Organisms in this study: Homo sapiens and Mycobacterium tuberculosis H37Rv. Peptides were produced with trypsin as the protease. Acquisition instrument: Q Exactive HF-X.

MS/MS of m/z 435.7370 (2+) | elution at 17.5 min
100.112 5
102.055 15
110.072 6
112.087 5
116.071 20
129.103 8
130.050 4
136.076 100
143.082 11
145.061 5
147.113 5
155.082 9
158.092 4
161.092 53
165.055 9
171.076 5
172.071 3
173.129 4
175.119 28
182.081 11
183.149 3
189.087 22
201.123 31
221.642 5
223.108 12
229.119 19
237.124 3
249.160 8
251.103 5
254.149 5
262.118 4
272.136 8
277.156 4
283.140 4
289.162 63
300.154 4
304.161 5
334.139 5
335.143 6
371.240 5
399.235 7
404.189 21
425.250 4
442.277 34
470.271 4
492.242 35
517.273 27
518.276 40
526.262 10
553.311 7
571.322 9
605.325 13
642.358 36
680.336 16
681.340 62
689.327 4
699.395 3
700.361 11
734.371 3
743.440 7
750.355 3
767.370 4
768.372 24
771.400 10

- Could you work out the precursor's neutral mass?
  Using (m/z − 1.00728) × 2, the mass is 869.459 Da.

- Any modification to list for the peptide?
  No modification to report.

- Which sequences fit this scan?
  VEAEPIGR (99%)

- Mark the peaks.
  102.06 (Imm-E), 112.09 (Imm-R-NH3), 158.09 (y1-NH3), 175.12 (y1), 201.12 (a2), 221.64 (y4++), 229.12 (b2), 277.16 (y5-H2O++), 300.15 (b3), 425.25 (y4-NH3), 442.28 (y4), 553.31 (y5-H2O), 571.32 (y5), 642.36 (y6), 771.40 (y7)
Probably mixed in: KGNVATEISTER/3 at m/z 435.57, with 304.16 (y2), 399.24 (b4), 470.27 (b5), 492.24 (y4), 605.33 (y5), 700.36 (b7), 734.37 (y6)